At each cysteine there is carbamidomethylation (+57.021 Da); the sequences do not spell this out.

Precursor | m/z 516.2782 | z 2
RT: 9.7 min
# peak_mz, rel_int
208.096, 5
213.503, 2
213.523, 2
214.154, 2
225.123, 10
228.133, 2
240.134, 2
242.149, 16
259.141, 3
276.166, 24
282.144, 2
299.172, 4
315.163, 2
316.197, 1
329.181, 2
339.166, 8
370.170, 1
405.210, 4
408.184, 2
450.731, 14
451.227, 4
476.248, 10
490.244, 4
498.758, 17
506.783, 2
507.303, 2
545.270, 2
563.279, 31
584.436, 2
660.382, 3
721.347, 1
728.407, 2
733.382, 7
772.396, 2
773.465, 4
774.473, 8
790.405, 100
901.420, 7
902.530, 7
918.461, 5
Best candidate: LQGK(ac)SAETR [firm]
Mods: acetylation on K4
Elemental formula: C42H74N14O16
Error: +1.1 ppm
Backbone bonds with an ion: 7 of 8
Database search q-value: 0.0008
Observed mass: 1030.542 Da
Residues the ladder does not order: T8-R9
Peak labels: 790.405: y7, 563.279: y5, 276.166: y2, 242.149: b2, 450.731: y8-H2O++, 476.248: y4, 225.123: b2-NH3, 733.382: y6, 918.461: y8, 299.172: b3, 451.227: y8-NH3++, 405.210: y3, 259.141: y2-NH3, 282.144: y5++, 228.133: internal GK(ac), 545.270: y5-H2O, 214.154: a2, 772.396: y7-H2O, 329.181: internal K(ac)SA

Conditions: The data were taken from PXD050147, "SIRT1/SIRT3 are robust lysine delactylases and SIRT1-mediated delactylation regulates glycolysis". Species: Homo sapiens. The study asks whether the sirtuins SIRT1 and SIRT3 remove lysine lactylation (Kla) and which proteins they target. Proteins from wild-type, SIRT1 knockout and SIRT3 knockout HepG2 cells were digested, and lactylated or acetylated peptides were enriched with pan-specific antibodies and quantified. The sample: strain: HepG2; material: cells; health: hepatoblastoma; genotype: wild type; extract: lysine acetylation peptide enrichment (pan anti-Kac). Enzyme used for proteolysis: trypsin. Mass spectrometer: Q Exactive HF. Fragmentation method: HCD.